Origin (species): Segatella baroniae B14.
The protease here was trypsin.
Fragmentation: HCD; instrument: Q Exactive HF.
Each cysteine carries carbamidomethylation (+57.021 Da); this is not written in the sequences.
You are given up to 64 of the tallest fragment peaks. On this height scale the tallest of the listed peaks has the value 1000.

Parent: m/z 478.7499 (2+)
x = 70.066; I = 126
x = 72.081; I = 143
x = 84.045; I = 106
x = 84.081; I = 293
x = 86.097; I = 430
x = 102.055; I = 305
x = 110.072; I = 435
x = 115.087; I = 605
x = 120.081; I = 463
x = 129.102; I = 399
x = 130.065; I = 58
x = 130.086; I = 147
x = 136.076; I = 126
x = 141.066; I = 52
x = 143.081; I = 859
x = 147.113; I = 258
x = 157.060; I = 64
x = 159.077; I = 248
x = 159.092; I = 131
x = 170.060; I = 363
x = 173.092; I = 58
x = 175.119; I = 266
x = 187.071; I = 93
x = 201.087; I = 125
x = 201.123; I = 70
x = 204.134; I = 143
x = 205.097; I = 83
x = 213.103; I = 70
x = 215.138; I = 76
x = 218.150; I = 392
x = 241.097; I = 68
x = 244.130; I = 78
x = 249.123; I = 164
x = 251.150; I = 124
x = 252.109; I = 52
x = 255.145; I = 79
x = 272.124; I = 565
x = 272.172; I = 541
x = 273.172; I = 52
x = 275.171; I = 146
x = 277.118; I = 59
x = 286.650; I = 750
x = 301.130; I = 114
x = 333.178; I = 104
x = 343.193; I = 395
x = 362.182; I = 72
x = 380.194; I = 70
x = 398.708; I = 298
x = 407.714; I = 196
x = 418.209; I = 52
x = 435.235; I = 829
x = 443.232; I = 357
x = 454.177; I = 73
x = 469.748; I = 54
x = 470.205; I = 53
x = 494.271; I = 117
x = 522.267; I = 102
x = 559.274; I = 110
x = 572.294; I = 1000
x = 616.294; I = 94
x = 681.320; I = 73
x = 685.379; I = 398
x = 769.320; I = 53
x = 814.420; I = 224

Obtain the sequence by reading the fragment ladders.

The precursor ion at m/z 478.7499 carries charge 2+, so its neutral mass is 955.485 Da.

With water plus a proton (19.018) as the starting point, the y ladder from the C-terminus reads:
y1 175.119: +156.101 = R
y2 272.172: +97.053 = P
y3 435.235: +163.063 = Y
y4 572.294: +137.059 = H
y5 685.379: +113.085 = L/I
y6 814.420: +129.041 = E
How far from the last y ion to MH+? 142.07 = maybe A + A

In the b series, reading runs from the N-terminus and begins at a proton (1.007):
b2 143.081: +142.074 = maybe A + A
b3 272.124: +129.043 = E
b5 522.267: +250.143 = maybe H + L/I; order not shown
The whole peptide (MH+ - H2O) lies 416.21 above the last b ion, matching a gap that this step does not resolve

The steps fix <142.074>ELHYPR, where a mass stands for residues that they leave open. Leu and Ile weigh the same, so both are written L.

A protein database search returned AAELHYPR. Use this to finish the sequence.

The gap of 142.074 is AA, calculated 142.074.
Whole peptide: calculated 955.488 Da, measured 955.485.

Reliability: 99%
Fragment matches:
ion	m/z
Imm-P	70.066
Imm-E-18	84.045
Imm-L/I	86.097
Imm-E	102.055
Imm-H	110.072
a2	115.087
Imm-Y	136.076
b2	143.081
internal-AE-28	173.092
y1	175.119
internal-AE	201.087
a3	244.130
internal-LH	251.150
y2-17	255.145
b3	272.124
y2	272.172
y4(2+)	286.650
internal-HY	301.130
y5(2+)	343.193
internal-ELH-18	362.182
internal-ELH	380.194
y6-18(2+)	398.708
y6(2+)	407.714
y3-17	418.209
y3	435.235
y7(2+)	443.232
precursor-18(2+)	469.748
a5	494.271
b5	522.267
y4	572.294
y5	685.379
y6	814.420